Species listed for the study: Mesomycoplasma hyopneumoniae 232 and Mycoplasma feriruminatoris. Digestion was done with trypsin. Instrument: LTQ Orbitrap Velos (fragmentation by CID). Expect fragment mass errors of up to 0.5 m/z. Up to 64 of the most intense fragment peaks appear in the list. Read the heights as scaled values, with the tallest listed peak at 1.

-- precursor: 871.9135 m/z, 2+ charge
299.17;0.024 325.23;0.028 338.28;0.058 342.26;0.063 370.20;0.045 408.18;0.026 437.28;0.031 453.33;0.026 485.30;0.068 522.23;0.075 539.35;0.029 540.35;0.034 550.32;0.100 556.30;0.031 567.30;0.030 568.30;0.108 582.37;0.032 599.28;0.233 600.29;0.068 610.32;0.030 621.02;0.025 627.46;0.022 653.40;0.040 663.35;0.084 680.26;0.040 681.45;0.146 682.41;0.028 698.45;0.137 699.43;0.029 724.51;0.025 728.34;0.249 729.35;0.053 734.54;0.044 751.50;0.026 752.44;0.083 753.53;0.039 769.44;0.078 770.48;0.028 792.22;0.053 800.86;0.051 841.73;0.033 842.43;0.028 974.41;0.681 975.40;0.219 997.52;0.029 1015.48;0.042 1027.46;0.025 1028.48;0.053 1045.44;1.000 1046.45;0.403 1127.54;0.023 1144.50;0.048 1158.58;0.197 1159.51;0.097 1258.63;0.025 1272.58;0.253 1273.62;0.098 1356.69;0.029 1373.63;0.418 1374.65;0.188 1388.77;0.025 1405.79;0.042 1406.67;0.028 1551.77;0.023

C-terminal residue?
It is arginine (R).

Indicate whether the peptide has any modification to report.
No, none to report.

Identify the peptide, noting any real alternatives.
  AAGGITNLADMENFYR	99%

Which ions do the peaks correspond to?
338.28  y2
485.30  y3
599.28  y4
728.34  y5
974.41  y7
1045.44  y8
1158.58  y9
1272.58  y10
1373.63  y11
800.86  y14++
370.20  b5
698.45  b8
769.44  b9
1015.48  b11
1144.50  b12
1258.63  b13
1405.79  b14
582.37  y4-NH3
842.43  y6-NH3
1027.46  y8-H2O
1028.48  y8-NH3
1356.69  y11-NH3
453.33  b6-H2O
567.30  b7-H2O
568.30  b7-NH3
681.45  b8-NH3
751.50  b9-H2O
752.44  b9-NH3
997.52  b11-H2O
1127.54  b12-NH3
1388.77  b14-NH3
1551.77  b15-NH3
342.26  a5
600.29  y4 M+1
682.41  b8-NH3 M+1
699.43  b8 M+1
729.35  y5 M+1
753.53  b9-NH3 M+1
770.48  b9 M+1
975.40  y7 M+1
1046.45  y8 M+1
1159.51  y9 M+1
1273.62  y10 M+1
1374.65  y11 M+1
1406.67  b14 M+1

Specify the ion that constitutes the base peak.
The identity of the m/z 1045.44 peak is y8: the last 8 residues (ADMENFYR), charge 1+.

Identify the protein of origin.
Deoxyribose-phosphate aldolase (deoC, Q600B2, Mesomycoplasma hyopneumoniae), residues 181 to 196.